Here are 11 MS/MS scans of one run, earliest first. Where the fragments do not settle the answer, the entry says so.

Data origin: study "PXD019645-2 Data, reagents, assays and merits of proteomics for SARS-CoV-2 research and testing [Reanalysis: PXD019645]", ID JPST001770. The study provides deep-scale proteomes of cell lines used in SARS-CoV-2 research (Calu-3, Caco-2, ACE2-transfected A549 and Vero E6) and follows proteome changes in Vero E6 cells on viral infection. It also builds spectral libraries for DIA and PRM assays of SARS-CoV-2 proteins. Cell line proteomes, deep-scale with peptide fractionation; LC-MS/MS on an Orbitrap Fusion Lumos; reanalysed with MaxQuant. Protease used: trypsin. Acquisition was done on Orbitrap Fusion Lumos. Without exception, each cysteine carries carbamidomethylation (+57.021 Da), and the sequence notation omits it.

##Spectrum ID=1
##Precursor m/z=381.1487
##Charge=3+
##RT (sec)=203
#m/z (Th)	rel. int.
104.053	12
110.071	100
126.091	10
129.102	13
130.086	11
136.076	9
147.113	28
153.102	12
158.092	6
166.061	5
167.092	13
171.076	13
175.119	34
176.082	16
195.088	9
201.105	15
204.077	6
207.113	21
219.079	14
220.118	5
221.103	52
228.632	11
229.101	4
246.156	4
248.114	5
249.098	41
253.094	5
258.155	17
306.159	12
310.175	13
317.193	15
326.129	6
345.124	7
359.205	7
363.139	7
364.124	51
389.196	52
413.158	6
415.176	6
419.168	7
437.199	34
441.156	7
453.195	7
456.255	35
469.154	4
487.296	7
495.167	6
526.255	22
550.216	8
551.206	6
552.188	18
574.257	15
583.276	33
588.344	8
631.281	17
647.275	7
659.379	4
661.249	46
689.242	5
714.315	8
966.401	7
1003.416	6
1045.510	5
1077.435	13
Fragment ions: 175.119 (y(1) +R), 306.159 (y(2) +M), 453.195 (y(3) +M(ox)), 647.275 (y(5) +GH), 249.098 (b(2) +(pyro)-QH), 364.124 (b(3) +D), 495.167 (b(4) +M), 552.188 (b(5) +G), 689.242 (b(6) +H), 345.124 (b(6)(2+)), 158.092 (y(1)-NH3), 389.196 (y(3)-CH4SO), 526.255 (y(4)-CH4SO), 583.276 (y(5)-CH4SO), 714.315 (y(6)-CH4SO), 966.401 (y(8)-CH4SO), 221.103 (a(2)), 661.249 (a(6)), 326.129 (int MGH), 441.156 (int HDMG), 104.053 (imm M), 110.071 (imm H)
Best candidate: (pyro)-QHDMGHM(ox)MR
Reliability: moderate
Other possibilities: (pyro)-QHDM(ox)GHMMR [very weak]

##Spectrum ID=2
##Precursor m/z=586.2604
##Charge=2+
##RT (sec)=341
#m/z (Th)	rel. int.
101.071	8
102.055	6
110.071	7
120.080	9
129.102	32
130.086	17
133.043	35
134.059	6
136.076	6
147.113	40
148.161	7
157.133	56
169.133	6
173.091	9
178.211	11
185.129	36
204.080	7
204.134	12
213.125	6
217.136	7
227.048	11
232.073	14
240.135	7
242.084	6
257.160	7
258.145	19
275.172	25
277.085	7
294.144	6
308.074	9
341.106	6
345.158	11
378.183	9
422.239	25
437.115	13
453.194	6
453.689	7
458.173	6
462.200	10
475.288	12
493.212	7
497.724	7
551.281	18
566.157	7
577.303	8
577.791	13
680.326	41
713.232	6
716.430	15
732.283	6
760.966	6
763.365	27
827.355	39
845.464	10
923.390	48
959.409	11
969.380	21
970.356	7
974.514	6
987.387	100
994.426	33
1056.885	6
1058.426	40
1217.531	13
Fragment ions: 147.113 (y(1) +K), 275.172 (y(2) +Q), 422.239 (y(3) +F), 551.281 (y(4) +E), 680.326 (y(5) +E), 827.355 (y(6) +M(ox)), 987.387 (y(7) +C), 1058.426 (y(8) +A), 185.129 (b(2) +LA), 345.158 (b(3) +C), 129.102 (y(1)-H2O), 130.086 (y(1)-NH3), 257.160 (y(2)-H2O), 258.145 (y(2)-NH3), 763.365 (y(6)-CH4SO), 923.390 (y(7)-CH4SO), 969.380 (y(7)-H2O), 970.356 (y(7)-NH3), 994.426 (y(8)-CH4SO), 157.133 (a(2)), 204.080 (int AC-CO), 232.073 (int AC), 277.085 (int M(ox)E), 308.074 (int CM(ox)), 437.115 (int CM(ox)E), 566.157 (int CM(ox)EE), 101.071 (imm Q), 102.055 (imm E), 120.080 (imm F), 133.043 (imm C(cam))
Best candidate: LACM(ox)EEFQK
Reliability: very strong
PTMs: oxidation on M4

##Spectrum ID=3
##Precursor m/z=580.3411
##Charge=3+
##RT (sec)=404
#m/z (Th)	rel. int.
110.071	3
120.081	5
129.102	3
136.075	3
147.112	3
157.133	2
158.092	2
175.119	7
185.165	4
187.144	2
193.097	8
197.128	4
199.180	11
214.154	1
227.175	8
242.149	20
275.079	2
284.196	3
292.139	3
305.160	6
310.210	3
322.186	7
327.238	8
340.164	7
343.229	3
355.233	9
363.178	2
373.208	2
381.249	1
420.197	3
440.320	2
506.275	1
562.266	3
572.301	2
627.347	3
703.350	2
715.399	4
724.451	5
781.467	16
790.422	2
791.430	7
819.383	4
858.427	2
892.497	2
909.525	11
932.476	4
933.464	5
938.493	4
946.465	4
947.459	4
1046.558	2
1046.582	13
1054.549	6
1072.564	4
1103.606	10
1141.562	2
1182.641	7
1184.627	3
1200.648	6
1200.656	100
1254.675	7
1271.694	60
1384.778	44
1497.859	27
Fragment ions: 147.112 (y(1) +K), 724.451 (y(6)), 781.467 (y(7) +G), 909.525 (y(8) +Q), 1046.582 (y(9) +H), 1103.606 (y(10) +G), 1200.656 (y(11) +P), 1271.694 (y(12) +A), 1384.778 (y(13) +L), 1497.859 (y(14) +L), 242.149 (b(3) +AGL), 355.233 (b(4) +L), 129.102 (y(1)-H2O), 892.497 (y(8)-NH3), 1254.675 (y(12)-NH3), 214.154 (a(3)), 327.238 (a(4)), 197.128 (int PV), 199.180 (int LL-CO), 227.175 (int LL), 284.196 (int GLL), 292.139 (int PGH), 363.178 (int APGH), 420.197 (int PGHQ), 110.071 (imm H)
Best candidate: AGLLLAPGHQGPQRPVK
Reliability: very strong
PTMs: none

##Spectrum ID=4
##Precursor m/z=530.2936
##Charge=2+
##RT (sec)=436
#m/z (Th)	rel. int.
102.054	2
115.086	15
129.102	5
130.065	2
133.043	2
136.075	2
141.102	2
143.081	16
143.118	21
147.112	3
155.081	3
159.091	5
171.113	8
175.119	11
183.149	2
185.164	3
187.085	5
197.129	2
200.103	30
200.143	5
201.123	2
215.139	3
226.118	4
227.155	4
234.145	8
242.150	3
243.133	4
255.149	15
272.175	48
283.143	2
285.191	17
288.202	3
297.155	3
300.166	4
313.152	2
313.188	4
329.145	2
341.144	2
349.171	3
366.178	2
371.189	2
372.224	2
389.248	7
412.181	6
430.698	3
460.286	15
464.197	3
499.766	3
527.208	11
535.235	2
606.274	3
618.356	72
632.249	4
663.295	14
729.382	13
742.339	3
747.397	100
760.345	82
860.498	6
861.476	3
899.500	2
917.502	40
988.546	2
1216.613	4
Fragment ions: 175.119 (y(1) +R), 288.202 (y(2) +I), 389.248 (y(3) +T), 460.286 (y(4) +A), 618.356 (y(6) +SA), 747.397 (y(7) +E), 917.502 (y(9) +GL), 988.546 (y(10) +A), 143.081 (b(2) +AA), 200.103 (b(3) +G), 313.188 (b(4) +L), 372.224 (y(3)-NH3), 729.382 (y(7)-H2O), 899.500 (y(9)-H2O), 115.086 (a(2)), 285.191 (a(4)), 143.118 (int GL-CO), 171.113 (int GL), 197.129 (int TI-H2O), 215.139 (int TI), 242.150 (int AGL), 243.133 (int LE), 371.189 (int AGLE), 102.054 (imm E)
Best candidate: AAGLESAATIR
Reliability: very strong
PTMs: none
Likely co-fragmented peptide: WIPGAADDSK, charge 2, m/z 530.26; its peaks: 147.112 (y(1)), 234.145 (y(2)), 349.171 (y(3)), 464.197 (y(4)), 535.235 (y(5)), 606.274 (y(6)), 663.295 (y(7)), 760.345 (y(8))

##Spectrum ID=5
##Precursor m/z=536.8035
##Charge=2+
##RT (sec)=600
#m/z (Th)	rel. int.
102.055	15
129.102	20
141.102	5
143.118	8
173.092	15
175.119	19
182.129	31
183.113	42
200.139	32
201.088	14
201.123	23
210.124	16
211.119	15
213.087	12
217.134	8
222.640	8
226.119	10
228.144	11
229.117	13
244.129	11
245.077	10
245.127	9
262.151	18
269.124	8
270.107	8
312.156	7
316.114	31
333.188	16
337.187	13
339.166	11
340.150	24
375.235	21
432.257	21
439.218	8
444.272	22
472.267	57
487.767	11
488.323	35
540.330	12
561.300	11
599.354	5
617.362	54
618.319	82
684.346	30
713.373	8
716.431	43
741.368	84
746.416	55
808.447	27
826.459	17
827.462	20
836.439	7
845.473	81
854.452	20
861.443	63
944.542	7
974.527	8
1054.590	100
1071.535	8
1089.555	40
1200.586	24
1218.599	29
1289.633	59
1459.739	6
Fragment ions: 175.119 (y(1) +R), 262.151 (y(2) +S), 375.235 (y(3) +L), 488.323 (y(4) +L), 617.362 (y(5) +E), 716.431 (y(6) +V), 845.473 (y(7) +E), 944.542 (y(8) +V), 245.127 (y(2)-NH3), 599.354 (y(5)-H2O), 827.462 (y(7)-H2O), 210.124 (b(2)-H2O), 339.166 (b(3)-H2O), 340.150 (b(3)-NH3), 439.218 (b(4)-NH3), 200.139 (a(2)), 102.055 (imm E)
Best candidate: QVEVELLSR
Reliability: very strong
PTMs: none

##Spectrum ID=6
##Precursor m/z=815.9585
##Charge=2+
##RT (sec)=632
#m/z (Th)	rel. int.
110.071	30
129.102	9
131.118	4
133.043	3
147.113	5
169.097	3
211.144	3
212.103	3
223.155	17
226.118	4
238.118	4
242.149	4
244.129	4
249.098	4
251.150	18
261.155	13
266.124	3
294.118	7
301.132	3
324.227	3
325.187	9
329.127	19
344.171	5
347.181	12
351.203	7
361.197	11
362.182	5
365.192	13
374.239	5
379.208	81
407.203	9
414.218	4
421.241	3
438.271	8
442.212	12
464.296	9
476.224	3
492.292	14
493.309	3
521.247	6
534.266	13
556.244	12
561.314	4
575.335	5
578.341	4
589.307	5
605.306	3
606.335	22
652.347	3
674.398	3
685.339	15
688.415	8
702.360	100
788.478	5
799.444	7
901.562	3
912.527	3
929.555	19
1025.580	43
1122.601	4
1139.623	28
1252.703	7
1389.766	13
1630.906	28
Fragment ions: 147.113 (y(1) +K), 261.155 (y(2) +N), 374.239 (y(3) +L), 534.266 (y(4) +C), 605.306 (y(5) +A), 702.360 (y(6) +P), 1025.580 (y(9) +PLL), 1139.623 (y(10) +N), 1252.703 (y(11) +I), 1389.766 (y(12) +H), 242.149 (b(2) +LQ), 379.208 (b(3) +H), 492.292 (b(4) +I), 606.335 (b(5) +N), 929.555 (b(8) +PLL), 129.102 (y(1)-H2O), 244.129 (y(2)-NH3), 685.339 (y(6)-NH3), 1122.601 (y(10)-NH3), 361.197 (b(3)-H2O), 362.182 (b(3)-NH3), 589.307 (b(5)-NH3), 799.444 (b(7)-NH3), 912.527 (b(8)-NH3), 464.296 (a(4)), 578.341 (a(5)), 901.562 (a(8)), 1630.906 (precursor), 169.097 (int PA), 211.144 (int PL), 212.103 (int NP), 223.155 (int HI-CO), 251.150 (int HI), 266.124 (int QH), 324.227 (int PLL), 325.187 (int INP), 329.127 (int PAC), 365.192 (int HIN), 438.271 (int INPL), 442.212 (int LPAC), 652.347 (int PLLPAC), 110.071 (imm H), 133.043 (imm C(cam))
Best candidate: LQHINPLLPACLNK
Reliability: very strong
PTMs: only the fixed ones

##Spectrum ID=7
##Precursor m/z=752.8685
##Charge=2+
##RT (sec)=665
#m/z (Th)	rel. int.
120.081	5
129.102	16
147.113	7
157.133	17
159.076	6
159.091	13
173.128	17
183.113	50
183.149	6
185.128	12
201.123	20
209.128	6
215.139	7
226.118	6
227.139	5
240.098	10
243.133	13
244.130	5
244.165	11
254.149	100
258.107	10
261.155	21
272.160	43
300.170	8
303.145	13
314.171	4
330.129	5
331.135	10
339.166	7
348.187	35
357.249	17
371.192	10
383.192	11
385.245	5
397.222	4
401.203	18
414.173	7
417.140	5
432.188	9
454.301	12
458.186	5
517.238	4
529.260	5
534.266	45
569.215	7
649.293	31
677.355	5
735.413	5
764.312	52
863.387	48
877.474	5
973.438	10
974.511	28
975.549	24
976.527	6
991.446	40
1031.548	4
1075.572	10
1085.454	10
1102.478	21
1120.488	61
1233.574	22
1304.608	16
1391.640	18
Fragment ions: 147.113 (y(1) +K), 261.155 (y(2) +N), 348.187 (y(3) +S), 534.266 (y(4) +W), 649.293 (y(5) +D), 863.387 (y(7) +VD), 991.446 (y(8) +Q), 1120.488 (y(9) +E), 1233.574 (y(10) +L), 1304.608 (y(11) +A), 1391.640 (y(12) +S), 201.123 (b(2) +IS), 272.160 (b(3) +A), 385.245 (b(4) +L), 129.102 (y(1)-H2O), 244.130 (y(2)-NH3), 517.238 (y(4)-NH3), 973.438 (y(8)-H2O), 1102.478 (y(9)-H2O), 183.113 (b(2)-H2O), 254.149 (b(3)-H2O), 173.128 (a(2)), 244.165 (a(3)), 357.249 (a(4)), 157.133 (int AL-CO), 159.076 (int SA), 185.128 (int AL), 215.139 (int LE-CO), 240.098 (int EQ-H2O), 243.133 (int LE), 258.107 (int EQ), 314.171 (int ALE), 330.129 (int VDD), 371.192 (int LEQ), 401.203 (int SALE), 417.140 (int DDW), 458.186 (int QVDD), 159.091 (imm W)
Best candidate: ISALEQVDDWSNK
Reliability: very strong
PTMs: none

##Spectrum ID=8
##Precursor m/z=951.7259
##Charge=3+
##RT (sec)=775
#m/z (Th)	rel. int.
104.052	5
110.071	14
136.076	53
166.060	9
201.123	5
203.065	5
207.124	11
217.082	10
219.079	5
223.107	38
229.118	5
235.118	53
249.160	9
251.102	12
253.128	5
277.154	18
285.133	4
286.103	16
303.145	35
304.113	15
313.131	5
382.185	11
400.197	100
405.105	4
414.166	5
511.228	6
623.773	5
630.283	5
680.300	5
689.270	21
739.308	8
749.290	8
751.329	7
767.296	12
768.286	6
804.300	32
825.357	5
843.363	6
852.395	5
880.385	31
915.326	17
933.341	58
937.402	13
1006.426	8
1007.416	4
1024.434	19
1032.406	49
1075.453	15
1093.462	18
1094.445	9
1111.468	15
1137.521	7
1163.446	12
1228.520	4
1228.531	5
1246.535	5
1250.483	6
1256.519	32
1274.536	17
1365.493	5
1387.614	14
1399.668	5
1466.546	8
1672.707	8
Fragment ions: 303.145 (y(2) +HF), 400.197 (y(3) +P), 689.270 (y(5) +CE), 804.300 (y(6) +D), 933.341 (y(7) +E), 1032.406 (y(8) +V), 1163.446 (y(9) +M), 1250.483 (y(10) +S), 1466.546 (y(12) +TD), 251.102 (b(2) +SY), 414.166 (b(3) +Y), 767.296 (b(6) +ESH), 880.385 (b(7) +L), 937.402 (b(8) +G), 1024.434 (b(9) +S), 1111.468 (b(10) +S), 1274.536 (b(11) +Y), 1387.614 (b(12) +I), 285.133 (y(2)-H2O), 382.185 (y(3)-H2O), 511.228 (y(4)-H2O), 915.326 (y(7)-H2O), 749.290 (b(6)-H2O), 1006.426 (b(9)-H2O), 1093.462 (b(10)-H2O), 1256.519 (b(11)-H2O), 1672.707 (b(15)-H2O), 223.107 (a(2)), 739.308 (a(6)), 1246.535 (a(11)), 201.123 (int VE-CO), 203.065 (int DS), 207.124 (int PH-CO), 217.082 (int ES), 219.079 (int SM), 229.118 (int VE), 235.118 (int PH), 249.160 (int YI-CO), 277.154 (int YI), 286.103 (int TDS-H2O), 304.113 (int TDS), 405.105 (int EDC), 104.052 (imm M), 110.071 (imm H), 136.076 (imm Y)
Best candidate: SYYESHLGSSYITDSMVEDCEPHF
Reliability: very strong
PTMs: only the fixed ones

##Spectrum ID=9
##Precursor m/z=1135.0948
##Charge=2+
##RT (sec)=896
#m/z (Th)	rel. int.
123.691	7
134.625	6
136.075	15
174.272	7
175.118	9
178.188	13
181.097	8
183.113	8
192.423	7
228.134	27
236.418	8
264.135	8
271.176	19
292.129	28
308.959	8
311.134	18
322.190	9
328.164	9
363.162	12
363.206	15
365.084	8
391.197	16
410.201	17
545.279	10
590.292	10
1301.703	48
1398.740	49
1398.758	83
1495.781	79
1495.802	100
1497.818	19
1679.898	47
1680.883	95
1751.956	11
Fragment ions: 175.118 (y(1) +R), 322.190 (y(2) +F), 1301.703 (y(13)), 1398.758 (y(14) +P), 1495.802 (y(15) +P), 1679.898 (y(17) +PS), 228.134 (b(3) +GAV), 391.197 (b(4) +Y), 590.292 (b(6) +QA), 264.135 (int YQ-CO), 292.129 (int YQ), 136.075 (imm Y)
Best candidate: GAVYQAPSPPPAPVGLGSMAVFR
Reliability: strong
PTMs: none

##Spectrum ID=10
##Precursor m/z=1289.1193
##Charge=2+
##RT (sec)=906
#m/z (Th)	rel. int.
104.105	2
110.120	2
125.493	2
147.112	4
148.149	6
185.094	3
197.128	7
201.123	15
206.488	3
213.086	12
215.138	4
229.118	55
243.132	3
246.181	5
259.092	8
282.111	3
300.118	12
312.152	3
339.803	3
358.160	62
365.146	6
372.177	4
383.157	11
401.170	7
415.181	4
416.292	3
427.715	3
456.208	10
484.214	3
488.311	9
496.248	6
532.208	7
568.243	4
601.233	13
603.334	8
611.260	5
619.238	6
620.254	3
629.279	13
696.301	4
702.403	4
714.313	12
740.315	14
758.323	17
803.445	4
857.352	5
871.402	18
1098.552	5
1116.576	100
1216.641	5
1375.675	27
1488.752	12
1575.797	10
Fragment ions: 147.112 (y(1) +K), 246.181 (y(2) +V), 488.311 (y(4) +EI), 603.334 (y(5) +D), 702.403 (y(6) +V), 803.445 (y(7) +T), 1116.576 (y(10) +PSE), 1375.675 (y(12) +CV), 1488.752 (y(13) +I), 1575.797 (y(14) +S), 229.118 (b(2) +VE), 358.160 (b(3) +E), 871.402 (b(8)), 201.123 (a(2)), 185.094 (int PS), 197.128 (int VP), 213.086 (int PD), 215.138 (int EI-CO), 243.132 (int EI), 259.092 (int EE), 300.118 (int PDS), 372.177 (int EEI), 415.181 (int PSET), 532.208 (int PDSTM), 619.238 (int PDSTMS), 629.279 (int PSETVD)
Best candidate: VEEIPDSTMSICVPSETVDEIVK
Reliability: very strong
PTMs: only the fixed ones

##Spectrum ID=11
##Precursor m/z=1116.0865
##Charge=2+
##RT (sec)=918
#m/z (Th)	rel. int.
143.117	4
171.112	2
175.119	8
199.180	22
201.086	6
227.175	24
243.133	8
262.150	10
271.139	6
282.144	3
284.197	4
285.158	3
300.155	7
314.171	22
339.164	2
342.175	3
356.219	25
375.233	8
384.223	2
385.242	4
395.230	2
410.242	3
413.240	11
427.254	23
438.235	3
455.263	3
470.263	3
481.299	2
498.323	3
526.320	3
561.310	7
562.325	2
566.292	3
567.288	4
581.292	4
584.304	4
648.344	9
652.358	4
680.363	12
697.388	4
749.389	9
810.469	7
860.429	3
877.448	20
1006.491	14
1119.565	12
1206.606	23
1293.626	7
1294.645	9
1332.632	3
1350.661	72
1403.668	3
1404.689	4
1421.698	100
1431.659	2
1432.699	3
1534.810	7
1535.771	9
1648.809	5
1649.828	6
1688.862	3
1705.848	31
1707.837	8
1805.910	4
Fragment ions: 175.119 (y(1) +R), 262.150 (y(2) +S), 375.233 (y(3) +L), 561.310 (y(4) +W), 648.344 (y(5) +S), 749.389 (y(6) +T), 877.448 (y(7) +Q), 1006.491 (y(8) +E), 1119.565 (y(9) +L), 1206.606 (y(10) +S), 1293.626 (y(11) +S), 1350.661 (y(12) +G), 1421.698 (y(13) +A), 1648.809 (y(15) +NI), 1705.848 (y(16) +G), 227.175 (b(2) +IL), 356.219 (b(3) +E), 427.254 (b(4) +A), 526.320 (b(5) +V), 697.388 (b(7) +GN), 810.469 (b(8) +I), 860.429 (y(7)-NH3), 1332.632 (y(12)-H2O), 1403.668 (y(13)-H2O), 1404.689 (y(13)-NH3), 680.363 (b(7)-NH3), 199.180 (a(2)), 498.323 (a(5)), 143.117 (int AV-CO), 171.112 (int AV), 201.086 (int EA), 243.133 (int LE), 271.139 (int VGN), 282.144 (int EAV-H2O), 300.155 (int EAV), 314.171 (int LEA), 342.175 (int AVGN), 384.223 (int VGNI), 413.240 (int LEAV)
Best candidate: ILEAVGNIAGSSLEQTSWLSR
Reliability: very strong
PTMs: none